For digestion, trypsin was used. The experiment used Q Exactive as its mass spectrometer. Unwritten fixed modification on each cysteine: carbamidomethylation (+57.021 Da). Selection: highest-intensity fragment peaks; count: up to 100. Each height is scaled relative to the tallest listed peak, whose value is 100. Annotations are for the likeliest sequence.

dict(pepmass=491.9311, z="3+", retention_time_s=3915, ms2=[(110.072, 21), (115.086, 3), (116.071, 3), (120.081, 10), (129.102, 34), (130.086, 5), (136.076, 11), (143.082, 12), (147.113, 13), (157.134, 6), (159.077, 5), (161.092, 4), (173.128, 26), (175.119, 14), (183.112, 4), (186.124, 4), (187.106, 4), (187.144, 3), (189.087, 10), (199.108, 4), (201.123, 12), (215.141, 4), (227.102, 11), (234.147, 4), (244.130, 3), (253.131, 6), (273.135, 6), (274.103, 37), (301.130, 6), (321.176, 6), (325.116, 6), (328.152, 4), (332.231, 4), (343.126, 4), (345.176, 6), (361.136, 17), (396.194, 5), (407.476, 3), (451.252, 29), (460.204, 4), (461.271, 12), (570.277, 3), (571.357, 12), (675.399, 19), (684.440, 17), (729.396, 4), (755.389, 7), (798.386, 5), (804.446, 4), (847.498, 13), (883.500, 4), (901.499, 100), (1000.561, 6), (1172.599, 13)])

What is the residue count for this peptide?
14 residues long.

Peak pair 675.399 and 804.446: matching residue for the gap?
The interval measures 129.047 and matches glutamate (E), residue mass 129.043.

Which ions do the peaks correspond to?
- 901.499: y8
- 274.103: int. TGD
- 129.102: y1-H2O
- 451.252: y8^2
- 173.128: a2
- 675.399: y6
- 361.136: int. STGD
- 147.113: y1
- 201.123: b2
- 461.271: y4
- 227.102: int. PE
- 189.087: int. ST
- 1000.561: y9
- 159.077: int. TG
- 130.086: y1-NH3
- 804.446: y7
- 332.231: y3
- 328.152: int. PET
- 199.108: int. PE-CO
- 161.092: int. ST-CO
- 183.112: b2-H2O
- 186.124: int. GK
- 570.277: int. PETIE

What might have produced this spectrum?
#1 ISTGDVPETIEGKK, probability 0.99

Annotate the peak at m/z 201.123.
It is b2 at m/z 201.123: the first 2 residues (IS), charge 1+.

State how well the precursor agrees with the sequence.
The theoretical m/z is 491.9314, which gives an error of -0.5 ppm.

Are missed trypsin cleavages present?
1 (after K13).